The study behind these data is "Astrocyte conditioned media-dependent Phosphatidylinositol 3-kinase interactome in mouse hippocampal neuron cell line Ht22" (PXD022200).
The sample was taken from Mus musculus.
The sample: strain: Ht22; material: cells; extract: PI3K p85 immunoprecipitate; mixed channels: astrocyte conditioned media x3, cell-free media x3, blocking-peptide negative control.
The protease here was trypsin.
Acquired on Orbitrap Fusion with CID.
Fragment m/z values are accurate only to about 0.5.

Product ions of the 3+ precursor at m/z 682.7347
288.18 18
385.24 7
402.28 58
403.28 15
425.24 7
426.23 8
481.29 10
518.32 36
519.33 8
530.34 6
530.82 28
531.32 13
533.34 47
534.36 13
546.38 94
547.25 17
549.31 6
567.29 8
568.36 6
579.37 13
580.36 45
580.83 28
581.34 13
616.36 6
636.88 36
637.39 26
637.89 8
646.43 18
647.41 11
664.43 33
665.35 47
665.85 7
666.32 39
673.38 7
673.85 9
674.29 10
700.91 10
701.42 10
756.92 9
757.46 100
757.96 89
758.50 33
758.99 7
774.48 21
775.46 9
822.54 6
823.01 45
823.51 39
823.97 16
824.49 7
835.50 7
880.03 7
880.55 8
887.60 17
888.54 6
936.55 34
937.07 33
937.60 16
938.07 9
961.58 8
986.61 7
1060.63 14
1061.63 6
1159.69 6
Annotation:
  288.18 y2
  385.24 y3-NH3
  402.28 y3
  403.28 y3 isotope
  481.29 b7++
  530.82 b8++
  533.34 y4
  534.36 y4 isotope
  580.36 b9++
  636.88 b10++
  646.43 y5
  700.91 b11++
  757.46 b12++
  774.48 y6
  775.46 y6 isotope
  823.01 b13++
  880.03 b14++
  887.60 y7
  888.54 y7 isotope
  936.55 b15++
  961.58 b7
  986.61 y8
  1060.63 b8
  1061.63 b8 isotope
  1159.69 b9
Putative IDs:
- (itraq8)-LNSEAAAVVLQLMNIR, probability 90%
PTMs: an iTRAQ 8-plex tag on the N-terminus; Chemical formula: C82[13C]7H156N25[15N]O26S; Matched intensity: 44%; Source protein: Insulin receptor substrate 1 (Irs1, P35569); Position in protein: 192-207; Protein's organism: Mus musculus; Measured neutral mass: 2045.182 Da; Stretches of unproven order: L1-A7